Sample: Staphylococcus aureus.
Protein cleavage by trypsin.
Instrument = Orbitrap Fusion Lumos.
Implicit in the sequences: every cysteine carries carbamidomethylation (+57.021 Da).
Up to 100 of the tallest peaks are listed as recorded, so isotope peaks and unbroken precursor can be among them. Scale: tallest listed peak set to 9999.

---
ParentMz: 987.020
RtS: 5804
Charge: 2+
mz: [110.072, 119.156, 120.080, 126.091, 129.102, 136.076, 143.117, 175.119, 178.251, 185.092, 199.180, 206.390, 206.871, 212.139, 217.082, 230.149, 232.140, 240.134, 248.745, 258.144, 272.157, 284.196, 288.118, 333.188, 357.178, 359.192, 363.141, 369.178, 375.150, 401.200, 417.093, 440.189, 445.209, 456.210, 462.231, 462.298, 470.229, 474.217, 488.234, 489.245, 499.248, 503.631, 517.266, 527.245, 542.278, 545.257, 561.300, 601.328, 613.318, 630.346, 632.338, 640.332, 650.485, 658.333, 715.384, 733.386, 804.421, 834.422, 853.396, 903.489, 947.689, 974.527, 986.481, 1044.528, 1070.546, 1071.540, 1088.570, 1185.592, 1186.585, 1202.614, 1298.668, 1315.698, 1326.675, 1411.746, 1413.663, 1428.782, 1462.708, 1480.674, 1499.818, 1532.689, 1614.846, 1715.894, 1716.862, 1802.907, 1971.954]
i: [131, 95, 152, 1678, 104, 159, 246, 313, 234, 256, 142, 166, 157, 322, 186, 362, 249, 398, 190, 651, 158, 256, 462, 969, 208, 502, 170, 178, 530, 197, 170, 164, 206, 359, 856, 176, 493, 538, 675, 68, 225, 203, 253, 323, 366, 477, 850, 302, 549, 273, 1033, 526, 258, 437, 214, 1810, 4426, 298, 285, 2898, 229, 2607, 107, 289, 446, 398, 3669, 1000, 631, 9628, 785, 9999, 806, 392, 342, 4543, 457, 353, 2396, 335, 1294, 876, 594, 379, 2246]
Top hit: K[+42.0106]STDALLNNAVATAVETGR
How sure: 85%
Mods: acetylation on K1; Elemental formula: C82H141N25O31; Share of listed intensity explained: 80%; Cleavages seen: 17 of 18; Protein match: Pyruvate kinase (pyk, Q99TG5); Measured neutral mass: 1972.025 Da
Assigned peaks:
- y13, 1315.698
- y12, 1202.614
- y14, 1428.782
- y8, 804.421
- y11, 1088.570
- y9, 903.489
- y10, 974.527
- y15, 1499.818
- y7, 733.386
- imm K(ac)-NH3, 126.091
- y16, 1614.846
- y6, 632.338
- y12-NH3, 1185.592
- y3, 333.188
- y17, 1715.894
- y4, 462.231
- y5, 561.300
- y13-NH3, 1298.668
- b2, 258.144
- y12-NH3 iso1, 1186.585
- b4, 474.217
- internal STDA, 375.150
- b6-H2O, 640.332
- b3, 359.192
- b5, 545.257
- internal TDA, 288.118
- b10, 1070.546
- b2-H2O, 240.134
- y14-NH3, 1411.746
- a2, 230.149
- b4-H2O, 456.210
- b5-H2O, 527.245
- y1, 175.119
- y2, 232.140
- a1, 143.117
- y4-NH3, 445.209
- internal TD, 217.082